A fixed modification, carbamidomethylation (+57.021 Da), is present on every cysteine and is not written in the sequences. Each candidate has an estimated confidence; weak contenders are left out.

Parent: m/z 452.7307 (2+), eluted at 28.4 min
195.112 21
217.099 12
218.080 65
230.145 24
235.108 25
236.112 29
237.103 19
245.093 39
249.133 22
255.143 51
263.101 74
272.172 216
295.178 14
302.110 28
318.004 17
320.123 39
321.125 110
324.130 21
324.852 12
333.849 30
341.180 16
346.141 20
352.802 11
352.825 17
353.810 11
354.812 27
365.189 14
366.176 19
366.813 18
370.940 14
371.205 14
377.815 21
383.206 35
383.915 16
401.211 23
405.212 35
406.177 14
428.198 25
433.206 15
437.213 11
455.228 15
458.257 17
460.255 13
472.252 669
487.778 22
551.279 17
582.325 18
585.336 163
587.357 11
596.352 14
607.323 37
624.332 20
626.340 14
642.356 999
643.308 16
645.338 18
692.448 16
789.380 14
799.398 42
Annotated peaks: 272.17 [y2+ +PR], 401.21 [y3+ +E], 472.25 [y4+ +A], 585.34 [y5+ +I], 642.36 [y6+ +G], 263.10 [b2+ +DF], 320.12 [b3+ +G], 433.21 [b4+ +I], 255.14 [y2-NH3+], 383.21 [y3-H2O+], 455.23 [y4-NH3+], 245.09 [b2-H2O+], 302.11 [b3-H2O+], 235.11 [a2+], 405.21 [a4+]
What it could be:
* DFGIAEPR [99%]
Mass error: +2.0 ppm; Intensity explained: 72%; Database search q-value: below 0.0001; From protein: 4-hydroxythreonine-4-phosphate dehydrogenase (pdxA, Q9A7N4); Protein positions: 198-205; Organism: Caulobacter vibrioides; Observed mass: 903.447 Da; Order not fixed by the main ion series: D1-F2, P7-R8

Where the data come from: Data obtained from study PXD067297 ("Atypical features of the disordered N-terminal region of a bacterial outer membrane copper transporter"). Sample source (organism): Caulobacter vibrioides NA1000. Conditions of this sample: strain: NA1000; medium: PYE. Digestion of the proteins employed trypsin. MS/MS acquired on timsTOF Pro.